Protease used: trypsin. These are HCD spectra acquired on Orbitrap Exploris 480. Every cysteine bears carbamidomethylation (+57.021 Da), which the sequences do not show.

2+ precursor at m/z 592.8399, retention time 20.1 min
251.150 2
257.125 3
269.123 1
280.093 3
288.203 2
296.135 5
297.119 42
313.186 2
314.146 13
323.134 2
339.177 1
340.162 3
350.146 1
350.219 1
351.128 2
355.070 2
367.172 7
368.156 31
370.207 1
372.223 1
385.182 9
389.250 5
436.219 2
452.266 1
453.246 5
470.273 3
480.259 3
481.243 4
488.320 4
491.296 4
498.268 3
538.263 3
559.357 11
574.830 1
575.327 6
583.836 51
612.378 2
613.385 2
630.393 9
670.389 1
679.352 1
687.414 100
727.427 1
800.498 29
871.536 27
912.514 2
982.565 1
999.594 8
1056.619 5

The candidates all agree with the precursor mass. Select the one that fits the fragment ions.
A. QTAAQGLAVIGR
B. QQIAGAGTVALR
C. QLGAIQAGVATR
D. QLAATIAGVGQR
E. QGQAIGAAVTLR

E, that is, QGQAIGAAVTLR.

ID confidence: 99%
Assigned peaks: 288.20 y2; 389.25 y3; 488.32 y4; 559.36 y5; 630.39 y6; 687.41 y7; 800.50 y8; 871.54 y9; 999.59 y10; 1056.62 y11; 314.15 b3; 385.18 b4; 498.27 b5; 372.22 y3-NH3; 612.38 y6-H2O; 670.39 y7-NH3; 982.57 y10-NH3; 491.30 y10-H2O^2; 296.14 b3-H2O; 297.12 b3-NH3; 367.17 b4-H2O; 368.16 b4-NH3; 480.26 b5-H2O; 481.24 b5-NH3; 538.26 b6-NH3; 679.35 b8-H2O; 470.27 a5; 583.84 precursor-H2O^2; 257.13 int(GQA); 313.19 int(QAI); 370.21 int(GQAI)